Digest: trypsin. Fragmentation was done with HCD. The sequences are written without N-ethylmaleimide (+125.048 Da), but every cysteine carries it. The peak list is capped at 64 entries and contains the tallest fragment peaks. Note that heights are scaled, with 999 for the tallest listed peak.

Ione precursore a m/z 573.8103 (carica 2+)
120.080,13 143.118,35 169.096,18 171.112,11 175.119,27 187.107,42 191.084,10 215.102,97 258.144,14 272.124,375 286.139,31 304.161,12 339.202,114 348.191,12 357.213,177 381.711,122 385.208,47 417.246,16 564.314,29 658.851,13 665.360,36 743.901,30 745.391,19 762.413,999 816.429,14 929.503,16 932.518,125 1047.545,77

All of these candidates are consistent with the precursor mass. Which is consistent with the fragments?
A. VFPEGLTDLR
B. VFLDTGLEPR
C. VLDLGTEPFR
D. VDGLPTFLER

It is D, VDGLPTFLER. Tally of matched b and y ions: 2 for A, 2 for B, 2 for C and 12 for D.

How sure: confident
Identified fragments: y1 = 175.119, y2 = 304.161, y3 = 417.246, y4 = 564.314, y5 = 665.360, y6 = 762.413, y6++ = 381.711, y8 = 932.518, y9 = 1047.545, b2 = 215.102, b3 = 272.124, b4 = 385.208, y6-NH3 = 745.391, a2 = 187.107, a4 = 357.213, int. GL-CO = 143.118, int. GL = 171.112, int. DGL = 286.139, Imm-F = 120.080